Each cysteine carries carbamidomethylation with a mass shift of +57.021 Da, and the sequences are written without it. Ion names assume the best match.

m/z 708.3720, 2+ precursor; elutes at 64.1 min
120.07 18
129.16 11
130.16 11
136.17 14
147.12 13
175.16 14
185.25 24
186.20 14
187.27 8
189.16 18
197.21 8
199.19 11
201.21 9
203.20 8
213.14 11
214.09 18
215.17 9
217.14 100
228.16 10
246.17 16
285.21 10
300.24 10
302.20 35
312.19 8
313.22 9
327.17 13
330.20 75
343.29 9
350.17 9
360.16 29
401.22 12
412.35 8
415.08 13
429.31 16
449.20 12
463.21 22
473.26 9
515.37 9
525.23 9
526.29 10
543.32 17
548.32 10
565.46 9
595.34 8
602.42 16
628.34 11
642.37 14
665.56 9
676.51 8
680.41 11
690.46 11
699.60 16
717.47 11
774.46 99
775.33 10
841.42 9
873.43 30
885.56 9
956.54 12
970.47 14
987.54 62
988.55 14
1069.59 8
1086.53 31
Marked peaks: {"147.12": "y(1) +K", "246.17": "y(2) +V", "360.16": "y(3) +N", "473.26": "y(4) +I", "602.42": "y(5) +E", "717.47": "y(6) +D", "774.46": "y(7) +G", "873.43": "y(8) +V", "987.54": "y(9) +N", "1086.53": "y(10) +V", "217.14": "b(2) +SE", "330.20": "b(3) +I", "429.31": "b(4) +V", "543.32": "b(5) +N", "642.37": "b(6) +V", "129.16": "y(1)-H2O", "228.16": "y(2)-H2O", "970.47": "y(9)-NH3", "1069.59": "y(10)-NH3", "199.19": "b(2)-H2O", "312.19": "b(3)-H2O", "525.23": "b(5)-H2O", "526.29": "b(5)-NH3", "189.16": "a(2)", "302.20": "a(3)", "401.22": "a(4)", "515.37": "a(5)", "699.60": "parent-H2O 2+", "775.33": "y(7) 13C", "988.55": "y(9) 13C"}
ID: SEIVNVGDEINVK, 99%
Chemical formula: C60H102N16O23; Precursor mass error: -0.7 ppm; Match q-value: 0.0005; Termini: one end was not made by the enzyme

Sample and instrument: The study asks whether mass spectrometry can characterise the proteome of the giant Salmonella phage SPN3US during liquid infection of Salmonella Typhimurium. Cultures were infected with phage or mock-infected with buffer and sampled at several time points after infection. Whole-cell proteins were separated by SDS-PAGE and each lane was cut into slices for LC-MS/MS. Sample details: organism: Salmonella enterica serovar Typhimurium; material: cells; medium: M9CA medium with glucose. The protease used was trypsin. Source instrument: Orbitrap Fusion Lumos. Fragment masses are of low resolution, good to about 0.5 m/z.